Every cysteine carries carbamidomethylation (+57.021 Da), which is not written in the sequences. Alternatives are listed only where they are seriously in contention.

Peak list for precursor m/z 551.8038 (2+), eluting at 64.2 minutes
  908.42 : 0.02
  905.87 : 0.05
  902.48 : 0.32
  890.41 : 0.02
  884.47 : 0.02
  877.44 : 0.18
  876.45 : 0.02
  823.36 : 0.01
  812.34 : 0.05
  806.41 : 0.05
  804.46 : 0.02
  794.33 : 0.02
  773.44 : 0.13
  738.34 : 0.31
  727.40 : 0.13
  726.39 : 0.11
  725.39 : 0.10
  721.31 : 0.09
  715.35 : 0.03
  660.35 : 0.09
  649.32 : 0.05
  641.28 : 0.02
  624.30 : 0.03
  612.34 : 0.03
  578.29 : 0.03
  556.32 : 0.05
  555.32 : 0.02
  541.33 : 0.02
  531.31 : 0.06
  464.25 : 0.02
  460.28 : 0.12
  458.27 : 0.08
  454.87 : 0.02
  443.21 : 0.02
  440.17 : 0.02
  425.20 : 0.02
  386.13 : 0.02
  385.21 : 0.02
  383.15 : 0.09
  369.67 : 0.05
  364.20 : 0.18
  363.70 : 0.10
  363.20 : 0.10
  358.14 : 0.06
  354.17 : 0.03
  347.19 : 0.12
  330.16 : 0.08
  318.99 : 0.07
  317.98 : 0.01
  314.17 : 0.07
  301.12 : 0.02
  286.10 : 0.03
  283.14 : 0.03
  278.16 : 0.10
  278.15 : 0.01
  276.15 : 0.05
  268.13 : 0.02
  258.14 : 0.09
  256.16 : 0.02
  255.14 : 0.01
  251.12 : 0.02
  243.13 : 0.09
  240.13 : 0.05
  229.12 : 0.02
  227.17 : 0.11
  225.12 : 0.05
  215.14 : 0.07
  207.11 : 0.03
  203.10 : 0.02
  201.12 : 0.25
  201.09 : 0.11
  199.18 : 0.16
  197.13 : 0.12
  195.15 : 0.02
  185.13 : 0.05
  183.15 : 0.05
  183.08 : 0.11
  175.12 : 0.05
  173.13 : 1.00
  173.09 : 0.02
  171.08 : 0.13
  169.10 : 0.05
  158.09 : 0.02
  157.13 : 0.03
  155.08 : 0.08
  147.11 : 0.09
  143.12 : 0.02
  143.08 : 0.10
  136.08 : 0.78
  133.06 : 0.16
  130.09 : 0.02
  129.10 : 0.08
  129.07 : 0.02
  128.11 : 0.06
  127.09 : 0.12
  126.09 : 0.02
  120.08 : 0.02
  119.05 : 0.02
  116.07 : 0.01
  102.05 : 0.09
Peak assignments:
102.05,immonium E
129.10,y1-H2O
130.09,y1-NH3
147.11,y1
173.13,a2
201.12,b2
256.16,int ALA
258.14,y2-H2O
276.15,y2
314.17,int IEA
330.16,b3
347.19,y3
385.21,int EALA
443.21,int EIEA
460.28,y4
531.31,y5
660.35,y6
773.44,y7
884.47,y8-H2O
902.48,y8
Ranking:
* SIEIEALAEK - high, 99%
PTMs: none
Error: +1.2 ppm
Bonds covered: 8 of 9
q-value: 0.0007
Precursor neutral mass: 1101.593 Da
Order not shown by the fragments: S1-I2

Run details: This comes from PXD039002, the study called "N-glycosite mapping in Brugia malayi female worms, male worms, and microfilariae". The sample was prepared from Brugia malayi. Sample conditions: material: whole worms; time: adult female; treatment: PNGase F deglycosylation in 18O water; extract: total tryptic peptides (no enrichment). The protease used was trypsin. Spectra were recorded on Q Exactive using HCD fragmentation.